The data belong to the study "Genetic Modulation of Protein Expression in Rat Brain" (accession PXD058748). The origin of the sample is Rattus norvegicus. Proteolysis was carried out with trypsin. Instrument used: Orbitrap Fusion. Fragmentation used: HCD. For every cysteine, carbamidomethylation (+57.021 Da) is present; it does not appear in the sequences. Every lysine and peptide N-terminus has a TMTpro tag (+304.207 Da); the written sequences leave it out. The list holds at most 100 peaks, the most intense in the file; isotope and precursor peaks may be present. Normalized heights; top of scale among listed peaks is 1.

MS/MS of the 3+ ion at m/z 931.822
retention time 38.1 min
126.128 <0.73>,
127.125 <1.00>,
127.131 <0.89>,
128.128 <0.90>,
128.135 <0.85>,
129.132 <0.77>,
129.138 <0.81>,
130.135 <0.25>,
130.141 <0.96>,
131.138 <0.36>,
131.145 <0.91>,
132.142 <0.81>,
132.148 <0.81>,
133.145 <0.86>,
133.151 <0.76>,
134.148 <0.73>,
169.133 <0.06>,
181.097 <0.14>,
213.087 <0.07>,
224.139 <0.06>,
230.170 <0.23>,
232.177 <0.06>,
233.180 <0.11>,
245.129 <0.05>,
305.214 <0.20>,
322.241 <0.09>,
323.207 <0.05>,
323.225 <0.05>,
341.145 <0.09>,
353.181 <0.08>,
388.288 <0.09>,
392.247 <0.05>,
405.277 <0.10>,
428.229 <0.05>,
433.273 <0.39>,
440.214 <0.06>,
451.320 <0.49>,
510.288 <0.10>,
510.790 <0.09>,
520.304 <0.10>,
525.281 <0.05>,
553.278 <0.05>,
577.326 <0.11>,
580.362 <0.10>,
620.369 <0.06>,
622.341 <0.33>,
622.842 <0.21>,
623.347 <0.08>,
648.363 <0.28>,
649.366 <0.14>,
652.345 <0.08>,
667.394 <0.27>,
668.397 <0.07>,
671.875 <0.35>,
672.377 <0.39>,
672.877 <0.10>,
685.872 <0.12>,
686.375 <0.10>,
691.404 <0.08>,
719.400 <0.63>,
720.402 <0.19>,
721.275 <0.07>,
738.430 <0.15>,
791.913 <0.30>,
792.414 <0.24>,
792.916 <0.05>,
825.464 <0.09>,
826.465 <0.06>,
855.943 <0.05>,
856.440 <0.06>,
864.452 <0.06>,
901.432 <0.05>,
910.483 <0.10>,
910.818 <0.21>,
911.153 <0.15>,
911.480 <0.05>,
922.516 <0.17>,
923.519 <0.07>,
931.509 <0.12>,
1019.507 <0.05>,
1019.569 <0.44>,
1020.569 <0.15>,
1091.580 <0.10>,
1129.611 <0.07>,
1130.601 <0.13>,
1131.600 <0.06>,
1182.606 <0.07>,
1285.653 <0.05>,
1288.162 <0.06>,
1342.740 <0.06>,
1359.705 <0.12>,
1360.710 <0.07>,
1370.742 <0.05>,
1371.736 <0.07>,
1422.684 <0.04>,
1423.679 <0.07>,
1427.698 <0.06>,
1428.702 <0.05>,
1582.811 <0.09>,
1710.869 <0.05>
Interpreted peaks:
451.320  y1 +K
580.362  y2 +E
667.394  y3 +S
738.430  y4 +A
825.464  y5 +S
922.516  y6 +P
1019.569  y7 +P
510.288  y7 2+
1359.705  y10 +PDQ
433.273  b1 +Q
520.304  b2 +S
577.326  b3 +G
648.363  b4 +A
719.400  b5 +A
1091.580  b9
1129.611  y8-H2O
1130.601  y8-NH3
1370.742  b12-CH4SO
1582.811  b14-CH4SO
1710.869  b15-CH4SO
405.277  a1
620.369  a4
691.404  a5
910.483  prec-CH4SO 3+
341.145  int. PDQ
353.181  int. PPSA
440.214  int. VPDQ
305.214  tag ion
126.128  reporter ion
127.125  reporter ion
127.131  reporter ion
128.128  reporter ion
128.135  reporter ion
129.132  reporter ion
129.138  reporter ion
130.135  reporter ion
130.141  reporter ion
131.138  reporter ion
131.145  reporter ion
132.142  reporter ion
132.148  reporter ion
133.145  reporter ion
133.151  reporter ion
134.148  reporter ion
510.790  y7 2+ iso1
649.366  b4 iso1
668.397  y3 iso1
720.402  b5 iso1
826.465  y5 iso1
910.818  prec-CH4SO 3+ iso1
911.153  prec-CH4SO 3+ iso2
911.480  prec-CH4SO 3+ iso3
923.519  y6 iso1
1020.569  y7 iso1
1131.600  y8-NH3 iso1
1360.710  y10 iso1
1371.736  b12-CH4SO iso1
Hits:
1. QSGAAPFGAM(+15.99)PVPDQPPSASEK	strong
PTMs: oxidation on M10 | Intensity explained: 80% | Cleavages seen: 14 of 21 | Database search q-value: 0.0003 | From protein: Catenin delta 2 (Ctnnd2, F1M787) | Position in protein: 6-27 | Organism: Rattus norvegicus | Precursor neutral mass: 2792.444 Da | Order taken from the database: P6-A9, M10-V12, P13-Q15